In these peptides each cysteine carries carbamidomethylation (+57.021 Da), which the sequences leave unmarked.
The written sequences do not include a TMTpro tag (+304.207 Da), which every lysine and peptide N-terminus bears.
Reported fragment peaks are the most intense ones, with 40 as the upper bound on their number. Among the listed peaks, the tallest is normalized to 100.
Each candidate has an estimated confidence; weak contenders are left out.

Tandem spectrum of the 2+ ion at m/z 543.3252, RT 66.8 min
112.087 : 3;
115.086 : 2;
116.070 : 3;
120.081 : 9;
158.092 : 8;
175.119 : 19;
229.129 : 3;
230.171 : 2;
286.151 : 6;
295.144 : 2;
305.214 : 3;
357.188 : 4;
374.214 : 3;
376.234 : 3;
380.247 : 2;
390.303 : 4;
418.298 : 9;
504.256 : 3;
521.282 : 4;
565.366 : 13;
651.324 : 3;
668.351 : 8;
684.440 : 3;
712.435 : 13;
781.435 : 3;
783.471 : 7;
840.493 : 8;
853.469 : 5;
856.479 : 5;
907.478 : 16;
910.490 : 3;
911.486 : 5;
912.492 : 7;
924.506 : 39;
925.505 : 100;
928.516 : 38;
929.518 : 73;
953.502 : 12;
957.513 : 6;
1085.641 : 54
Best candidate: LFFAGAR
Reliability: 0.99
Next best: nothing close
Modifications: only the fixed ones
Formula: C46[13C]7H81N11[15N]2O11
Calculated mass: 1084.6354 Da
Precursor error: +0.4 ppm
Backbone bonds with an ion: 6 of 6
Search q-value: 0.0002
Precursor neutral mass: 1084.636 Da
Residues whose order the peaks leave open: none
Assignments: 112.087 imm. R-NH3 | 120.081 imm. F | 158.092 y1-NH3 | 175.119 y1 | 229.129 y2-NH3 | 286.151 y3-NH3 | 305.214 cleaved tag | 357.188 y4-NH3 | 374.214 y4 | 390.303 a1 | 418.298 b1 | 504.256 y5-NH3 | 521.282 y5 | 565.366 b2 | 651.324 y6-NH3 | 668.351 y6 | 684.440 a3 | 712.435 b3 | 783.471 b4 | 840.493 b5 | 1085.641 parent

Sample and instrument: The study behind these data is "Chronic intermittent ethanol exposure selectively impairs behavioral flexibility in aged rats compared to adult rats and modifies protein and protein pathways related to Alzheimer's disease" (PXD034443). Species sampled: Rattus norvegicus. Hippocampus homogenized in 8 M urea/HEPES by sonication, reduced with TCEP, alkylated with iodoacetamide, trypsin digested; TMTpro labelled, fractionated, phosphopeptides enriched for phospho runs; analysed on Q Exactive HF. Conditions of this sample: material: hippocampus; time: aged (70 weeks old at start); tmt mix: ethanol gavage and water gavage rats; fraction: 24. The digest was prepared with trypsin. What were the spectra measured on? Q Exactive HF.